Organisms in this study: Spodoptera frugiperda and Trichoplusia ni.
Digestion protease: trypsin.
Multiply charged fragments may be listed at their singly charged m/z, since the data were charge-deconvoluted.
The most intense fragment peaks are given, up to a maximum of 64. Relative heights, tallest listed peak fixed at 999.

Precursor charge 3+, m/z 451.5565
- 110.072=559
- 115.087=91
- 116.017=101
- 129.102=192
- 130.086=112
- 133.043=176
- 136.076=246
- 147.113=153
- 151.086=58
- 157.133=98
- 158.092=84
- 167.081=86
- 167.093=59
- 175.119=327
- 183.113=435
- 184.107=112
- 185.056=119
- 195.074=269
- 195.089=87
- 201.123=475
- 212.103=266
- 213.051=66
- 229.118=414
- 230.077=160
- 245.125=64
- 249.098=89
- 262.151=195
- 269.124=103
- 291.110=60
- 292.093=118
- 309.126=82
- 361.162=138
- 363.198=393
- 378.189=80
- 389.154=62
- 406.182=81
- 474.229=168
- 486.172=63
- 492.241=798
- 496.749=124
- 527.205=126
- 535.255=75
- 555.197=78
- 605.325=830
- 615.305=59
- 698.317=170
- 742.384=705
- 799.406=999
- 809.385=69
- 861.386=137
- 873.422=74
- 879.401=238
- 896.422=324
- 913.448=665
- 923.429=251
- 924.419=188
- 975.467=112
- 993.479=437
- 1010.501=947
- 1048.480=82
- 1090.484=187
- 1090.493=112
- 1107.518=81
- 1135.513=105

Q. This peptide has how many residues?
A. Residues: 12.

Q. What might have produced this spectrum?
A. LDNPNGHIETSR
ID confidence: 0.99
Next best: -

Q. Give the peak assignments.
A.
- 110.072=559 [imm. H]
- 115.087=91 [?]
- 116.017=101 [?]
- 129.102=192 [?]
- 130.086=112 [?]
- 133.043=176 [?]
- 136.076=246 [?]
- 147.113=153 [?]
- 151.086=58 [?]
- 157.133=98 [?]
- 158.092=84 [y1-NH3]
- 167.081=86 [?]
- 167.093=59 [internal GH-CO]
- 175.119=327 [y1]
- 183.113=435 [?]
- 184.107=112 [internal NP-CO]
- 185.056=119 [?]
- 195.074=269 [?]
- 195.089=87 [internal GH]
- 201.123=475 [a2]
- 212.103=266 [internal NP]
- 213.051=66 [?]
- 229.118=414 [b2]
- 230.077=160 [internal DN]
- 245.125=64 [y2-NH3]
- 249.098=89 [?]
- 262.151=195 [y2]
- 269.124=103 [internal PNG]
- 291.110=60 [?]
- 292.093=118 [?]
- 309.126=82 [?]
- 361.162=138 [?]
- 363.198=393 [y3]
- 378.189=80 [?]
- 389.154=62 [?]
- 406.182=81 [internal PNGH]
- 474.229=168 [y4-H2O]
- 486.172=63 [?]
- 492.241=798 [y4]
- 496.749=124 [y9-H2O++]
- 527.205=126 [?]
- 535.255=75 [?]
- 555.197=78 [?]
- 605.325=830 [y5]
- 615.305=59 [?]
- 698.317=170 [?]
- 742.384=705 [y6]
- 799.406=999 [y7]
- 809.385=69 [?]
- 861.386=137 [?]
- 873.422=74 [?]
- 879.401=238 [?]
- 896.422=324 [y8-NH3]
- 913.448=665 [y8]
- 923.429=251 [?]
- 924.419=188 [?]
- 975.467=112 [?]
- 993.479=437 [y9-NH3]
- 1010.501=947 [y9]
- 1048.480=82 [?]
- 1090.484=187 [?]
- 1090.493=112 [?]
- 1107.518=81 [y10-NH3]
- 1135.513=105 [?]

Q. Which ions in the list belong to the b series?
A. b2.